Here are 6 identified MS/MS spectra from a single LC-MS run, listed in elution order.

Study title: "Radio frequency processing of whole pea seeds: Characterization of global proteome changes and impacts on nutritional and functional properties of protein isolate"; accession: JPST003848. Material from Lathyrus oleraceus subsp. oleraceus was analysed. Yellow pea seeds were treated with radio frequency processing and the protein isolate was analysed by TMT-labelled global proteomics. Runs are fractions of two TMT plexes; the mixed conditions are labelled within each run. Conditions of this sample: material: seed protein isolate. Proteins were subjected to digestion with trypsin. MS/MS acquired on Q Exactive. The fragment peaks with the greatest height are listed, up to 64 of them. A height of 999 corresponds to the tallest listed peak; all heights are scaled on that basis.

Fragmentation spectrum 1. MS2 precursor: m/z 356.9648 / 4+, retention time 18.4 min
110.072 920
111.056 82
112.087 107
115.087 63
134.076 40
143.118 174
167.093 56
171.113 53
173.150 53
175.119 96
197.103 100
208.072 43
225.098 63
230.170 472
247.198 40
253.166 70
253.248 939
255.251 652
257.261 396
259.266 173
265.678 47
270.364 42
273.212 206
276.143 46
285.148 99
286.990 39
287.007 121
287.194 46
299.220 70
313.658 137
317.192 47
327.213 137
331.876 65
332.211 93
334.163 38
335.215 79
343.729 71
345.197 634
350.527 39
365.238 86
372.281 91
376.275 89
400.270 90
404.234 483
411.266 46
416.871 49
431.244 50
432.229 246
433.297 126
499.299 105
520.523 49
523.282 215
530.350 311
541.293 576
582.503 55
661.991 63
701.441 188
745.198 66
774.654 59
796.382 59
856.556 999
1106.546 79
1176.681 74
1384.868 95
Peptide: [TMT6plex]-DSHGIRPGK[TMT6plex]
Posterior probability: 0.99
Fragment matches:
y6 856.556
H immonium 110.072
b1 345.197
a3 541.293
a2 404.234
tag ion 230.170
y3 530.350
b2 432.229
int GI-CO 143.118
b4^2+ 313.658
int GIR 327.213
y2 433.297
R-NH3 immonium 112.087
int SH-CO 197.103
b3^2+ 285.148
y5^2+ 400.270
y1 376.275
y4-NH3^2+ 335.215
y4^2+ 343.729
y7^3+ 331.876
int SH 225.098
int GI 171.113
y3^2+ 265.678
b3-H2O^2+ 276.143
b8^3+ 350.527

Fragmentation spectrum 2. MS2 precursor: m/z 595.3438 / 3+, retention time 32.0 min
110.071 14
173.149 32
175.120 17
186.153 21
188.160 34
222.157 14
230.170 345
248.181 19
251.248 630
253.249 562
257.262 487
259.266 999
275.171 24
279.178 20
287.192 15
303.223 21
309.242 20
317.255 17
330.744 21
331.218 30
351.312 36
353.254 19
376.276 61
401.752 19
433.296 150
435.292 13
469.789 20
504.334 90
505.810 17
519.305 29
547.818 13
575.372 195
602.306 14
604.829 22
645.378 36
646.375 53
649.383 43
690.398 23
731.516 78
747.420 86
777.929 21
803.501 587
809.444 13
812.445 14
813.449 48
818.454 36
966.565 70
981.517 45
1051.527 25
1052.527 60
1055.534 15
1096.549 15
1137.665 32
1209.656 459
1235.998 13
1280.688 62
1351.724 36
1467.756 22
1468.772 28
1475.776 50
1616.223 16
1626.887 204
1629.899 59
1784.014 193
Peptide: [TMT6plex]-TK[TMT6plex]DYAGDAAGK[TMT6plex]
Posterior probability: 0.99
Fragment matches:
b3 803.501
b7 1209.656
tag ion 230.170
y4 575.372
precursor 1784.014
y2 433.296
y3 504.334
y6 747.420
b4 966.565
b8 1280.688
y1 376.276
y8 981.517
b9 1351.724
y7 818.454
b1 331.218
b5^2+ 519.305
y5 690.398
a1 303.223
y9 1096.549
b6^2+ 547.818

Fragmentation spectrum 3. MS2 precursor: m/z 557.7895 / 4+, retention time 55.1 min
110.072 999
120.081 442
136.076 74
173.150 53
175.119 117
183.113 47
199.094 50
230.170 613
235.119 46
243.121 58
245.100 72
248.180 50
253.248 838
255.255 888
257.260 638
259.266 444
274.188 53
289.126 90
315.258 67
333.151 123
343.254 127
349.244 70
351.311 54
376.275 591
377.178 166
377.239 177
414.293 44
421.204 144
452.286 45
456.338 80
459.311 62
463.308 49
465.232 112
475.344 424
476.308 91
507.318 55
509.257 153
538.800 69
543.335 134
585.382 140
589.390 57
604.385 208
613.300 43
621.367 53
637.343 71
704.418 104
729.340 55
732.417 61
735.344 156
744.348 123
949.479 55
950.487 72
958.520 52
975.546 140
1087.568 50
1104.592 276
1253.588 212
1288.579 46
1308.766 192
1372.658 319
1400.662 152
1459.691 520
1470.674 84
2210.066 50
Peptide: [+229.1629]-FVIDRDEC[+45.9877]FSHEVK[+229.1629]
Posterior probability: 0.90
Fragment matches:
H immonium 110.072
tag ion 230.170
y1 376.275
F immonium 120.081
y2 475.344
a9 1372.658
b7 1104.592
b8 1253.588
y3 604.385
b1 377.239
b10-H2O^2+ 735.344
b9 1400.662
b6 975.546
b10^2+ 744.348
b4 704.418
b2 476.308
b10-NH3 1470.674
a1 349.244
b3 589.390
b6-NH3 958.520
b7-NH3 1087.568

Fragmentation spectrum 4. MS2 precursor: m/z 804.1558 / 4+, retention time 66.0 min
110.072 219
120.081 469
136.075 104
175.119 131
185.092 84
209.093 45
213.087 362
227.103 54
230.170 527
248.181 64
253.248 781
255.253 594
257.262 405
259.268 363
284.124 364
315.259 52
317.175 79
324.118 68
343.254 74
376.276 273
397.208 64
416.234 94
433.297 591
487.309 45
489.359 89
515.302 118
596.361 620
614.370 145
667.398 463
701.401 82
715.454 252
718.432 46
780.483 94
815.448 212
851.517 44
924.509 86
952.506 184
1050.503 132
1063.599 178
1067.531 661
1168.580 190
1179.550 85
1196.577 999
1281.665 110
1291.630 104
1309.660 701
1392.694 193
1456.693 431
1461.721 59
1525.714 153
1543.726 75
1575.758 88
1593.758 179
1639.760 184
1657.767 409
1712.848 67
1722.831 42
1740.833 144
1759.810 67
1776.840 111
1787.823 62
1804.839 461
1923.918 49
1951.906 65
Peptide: [TMT6plex]-GEVVSNHDELM[Oxidation]SNFFAQPDALAYGK[TMT6plex]
Posterior probability: 0.99
Fragment matches:
b9 1196.577
b10 1309.660
b8 1067.531
y3 596.361
y2 433.297
tag ion 230.170
F immonium 120.081
y4 667.398
b14 1804.839
b11 1456.693
b13 1657.767
int PDA 284.124
int PD 213.087
y1 376.276
H immonium 110.072
b6 815.448
b11-CH4SO 1392.694
a9 1168.580
b7 952.506
b13-H2O 1639.760
y8 1063.599
b12-H2O 1525.714
b4 614.370
b14-CH4SO 1740.833
b8-NH3 1050.503
b3 515.302
a14 1776.840
a10 1281.665
Y immonium 136.075
b2 416.234
y5 780.483
a7 924.509
b9-NH3 1179.550
int PD-CO 185.092
b5 701.401
b12 1543.726
b15 1951.906
int PDAL 397.208
b14-NH3 1787.823
a15 1923.918
a3 487.309
y6 851.517

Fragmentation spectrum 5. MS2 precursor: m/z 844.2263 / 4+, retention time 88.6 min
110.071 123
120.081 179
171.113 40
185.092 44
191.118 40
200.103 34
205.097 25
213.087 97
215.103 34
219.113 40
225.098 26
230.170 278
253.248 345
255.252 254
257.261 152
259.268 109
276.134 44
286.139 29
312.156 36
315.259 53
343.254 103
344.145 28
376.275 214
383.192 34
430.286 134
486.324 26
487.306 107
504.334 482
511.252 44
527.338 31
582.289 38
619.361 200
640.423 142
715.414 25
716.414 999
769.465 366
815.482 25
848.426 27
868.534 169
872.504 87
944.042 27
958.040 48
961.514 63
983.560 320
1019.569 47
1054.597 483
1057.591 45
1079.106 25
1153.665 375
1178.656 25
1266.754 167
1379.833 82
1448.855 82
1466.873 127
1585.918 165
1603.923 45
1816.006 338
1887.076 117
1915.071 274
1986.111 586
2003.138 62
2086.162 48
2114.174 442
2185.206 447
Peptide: [TMT6plex]-ISPIEVDAVLLSHPDVAQAVAFGVPDQK[TMT6plex]
Posterior probability: 0.99
Fragment matches:
y4 716.414
b17 1986.111
b8 1054.597
y2 504.334
b19 2185.206
b18 2114.174
b9 1153.665
b5 769.465
b15 1816.006
b7 983.560
tag ion 230.170
b16 1915.071
y1 376.275
y3 619.361
F immonium 120.081
b6 868.534
b10 1266.754
b13-H2O 1585.918
b4 640.423
b2 430.286
b12 1466.873
H immonium 110.071
a16 1887.076
y2-NH3 487.306
b1 343.254
int PD 213.087
y6 872.504
b11 1379.833
b12-H2O 1448.855
a1 315.259
a18 2086.162
b16^2+ 958.040
y7 1019.569
b18^2+ 1057.591
b13 1603.923
int SP 185.092
int PDVAQ 511.252
int AFG 276.134
int AV 171.113
int AF-CO 191.118
int AF 219.113
int PDVAQA 582.289
int PDV 312.156
int PDVA 383.192
int AQ 200.103
int VD 215.103
b3 527.338
int VDA 286.139
int EVD 344.145
y2-H2O 486.324
int SH 225.098
int FG 205.097
y5 815.482

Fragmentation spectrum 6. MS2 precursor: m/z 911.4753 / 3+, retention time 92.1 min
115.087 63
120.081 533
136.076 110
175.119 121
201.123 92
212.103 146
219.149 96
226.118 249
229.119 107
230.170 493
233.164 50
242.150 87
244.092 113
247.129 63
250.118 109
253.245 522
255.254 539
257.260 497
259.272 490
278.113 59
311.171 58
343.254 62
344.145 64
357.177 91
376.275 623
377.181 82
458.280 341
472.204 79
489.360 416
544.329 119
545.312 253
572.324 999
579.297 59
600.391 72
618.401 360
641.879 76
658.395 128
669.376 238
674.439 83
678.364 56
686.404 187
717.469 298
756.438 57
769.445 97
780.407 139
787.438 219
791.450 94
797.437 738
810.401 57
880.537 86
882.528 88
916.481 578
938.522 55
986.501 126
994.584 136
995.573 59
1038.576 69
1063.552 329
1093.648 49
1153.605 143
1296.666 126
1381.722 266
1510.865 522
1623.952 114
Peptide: [TMT6plex]-LSDIEEFILM[Oxidation]PNVANLQNVGDR
Posterior probability: 0.90
Fragment matches:
b6 916.481
F immonium 120.081
tag ion 230.170
b7 1063.552
b3 545.312
b5 787.438
b4 658.395
y9 986.501
y12 1296.666
y1 175.119
b1 343.254